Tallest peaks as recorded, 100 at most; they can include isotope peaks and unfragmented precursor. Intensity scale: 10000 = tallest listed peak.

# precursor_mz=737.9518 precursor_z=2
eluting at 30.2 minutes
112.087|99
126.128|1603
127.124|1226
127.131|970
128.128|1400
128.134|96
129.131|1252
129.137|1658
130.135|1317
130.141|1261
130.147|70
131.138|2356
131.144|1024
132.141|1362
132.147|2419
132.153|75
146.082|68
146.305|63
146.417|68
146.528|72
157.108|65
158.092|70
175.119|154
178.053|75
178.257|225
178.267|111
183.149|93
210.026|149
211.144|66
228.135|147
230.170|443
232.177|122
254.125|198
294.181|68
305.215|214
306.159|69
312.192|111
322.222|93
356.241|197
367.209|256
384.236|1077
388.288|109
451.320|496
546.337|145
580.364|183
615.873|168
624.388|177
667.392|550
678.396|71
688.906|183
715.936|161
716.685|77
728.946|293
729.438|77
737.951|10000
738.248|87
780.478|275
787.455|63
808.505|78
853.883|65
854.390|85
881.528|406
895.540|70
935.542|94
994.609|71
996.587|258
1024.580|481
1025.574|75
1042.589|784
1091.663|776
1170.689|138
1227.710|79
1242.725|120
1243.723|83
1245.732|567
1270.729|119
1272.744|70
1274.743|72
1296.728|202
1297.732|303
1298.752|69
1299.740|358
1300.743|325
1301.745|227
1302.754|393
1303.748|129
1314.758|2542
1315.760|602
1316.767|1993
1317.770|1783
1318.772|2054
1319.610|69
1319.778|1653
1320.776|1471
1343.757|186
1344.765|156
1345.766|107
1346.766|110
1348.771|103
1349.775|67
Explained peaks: {"451.320": "y(1) +K[TMTpro]", "580.364": "y(2) +E", "667.392": "y(3) +S", "780.478": "y(4) +L", "881.528": "y(5) +T", "994.609": "y(6) +L", "1091.663": "y(7) +P", "546.337": "y(7)²⁺", "624.388": "y(8)²⁺ +R", "228.135": "b(2) +LN", "384.236": "b(3) +R", "808.505": "b(7)", "895.540": "b(8) +S", "1024.580": "b(9) +E", "615.873": "y(8)-NH3²⁺", "367.209": "b(3)-NH3", "678.396": "b(6)-NH3", "356.241": "a(3)", "996.587": "a(9)", "728.946": "prec-H2O²⁺", "729.438": "prec-NH3²⁺", "737.951": "prec²⁺", "294.181": "int(PLT-H2O)", "312.192": "int(PLT)", "112.087": "R-NH3 immonium", "305.215": "intact tag", "126.128": "reporter", "127.124": "reporter", "127.131": "reporter", "128.128": "reporter", "128.134": "reporter", "129.131": "reporter", "129.137": "reporter", "130.135": "reporter", "130.141": "reporter", "130.147": "reporter", "131.138": "reporter", "131.144": "reporter", "132.141": "reporter", "132.147": "reporter", "132.153": "reporter"}
Top candidate: LNRPLTLSEK[TMTpro]
Confidence: 0.99
PTMs: a TMTpro tag on K10
Formula: C59[13C]7H116N16[15N]2O19
Precursor error: +3.4 ppm
Backbone bonds with an ion: 8 of 9
Source protein: Aconitate hydratase, mitochondrial (Aco2, Q99KI0)
Position in protein: 59-68
Residues the ladder does not order: L1-N2

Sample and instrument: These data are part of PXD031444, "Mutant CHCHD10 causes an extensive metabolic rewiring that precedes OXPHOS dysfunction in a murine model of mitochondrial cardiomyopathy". Material from Mus musculus was analysed. Conditions of this sample: material: heart. Proteins were digested with trypsin. How were the spectra acquired? On Orbitrap Fusion Lumos, using HCD.